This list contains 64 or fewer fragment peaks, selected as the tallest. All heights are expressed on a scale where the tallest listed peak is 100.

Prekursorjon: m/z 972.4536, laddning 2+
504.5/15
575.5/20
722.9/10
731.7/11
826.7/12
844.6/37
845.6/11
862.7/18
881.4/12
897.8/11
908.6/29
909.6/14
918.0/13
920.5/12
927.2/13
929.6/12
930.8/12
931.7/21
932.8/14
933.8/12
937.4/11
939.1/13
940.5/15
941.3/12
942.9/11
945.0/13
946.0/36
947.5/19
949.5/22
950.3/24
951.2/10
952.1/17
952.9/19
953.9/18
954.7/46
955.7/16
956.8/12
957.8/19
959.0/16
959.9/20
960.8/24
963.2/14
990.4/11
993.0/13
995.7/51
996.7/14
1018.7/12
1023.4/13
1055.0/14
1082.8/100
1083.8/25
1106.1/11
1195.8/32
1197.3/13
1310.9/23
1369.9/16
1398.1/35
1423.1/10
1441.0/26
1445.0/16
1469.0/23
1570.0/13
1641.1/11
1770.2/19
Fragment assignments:
y4 504.5
y5 575.5
y8 908.6
y9 995.7
y10 1082.8
y11 1195.8
y12 1310.9
y13 1398.1
y14 1469.0
b9 862.7
b14 1369.9
b15 1441.0
b16 1570.0
b17 1641.1
b9-H2O 844.6
b10-H2O 931.7
b11-H2O 1018.7
b9-H2O M+1 845.6
y8 M+1 909.6
b10-H2O M+1 932.8
y9 M+1 996.7
y10 M+1 1083.8
Best candidate: GATVFASDISSSM[+15.9949]VAEAER (high, 99%)
Elemental formula: C80H130N22O32S
Calculated monoisotopic mass: 1942.8942 Da
Intensity explained: 46%
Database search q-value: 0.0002
Precursor neutral mass: 1942.893 Da

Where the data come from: The sample comes from Selaginella moellendorffii. Sample conditions: run type: fraction series; material: green tissue; extract: native protein extract, size exclusion chromatography; fraction: SEC fraction 23. Proteins were subjected to digestion with trypsin. Spectra were acquired on Orbitrap Fusion Lumos. MS2 resolution: low (0.5 m/z tolerance).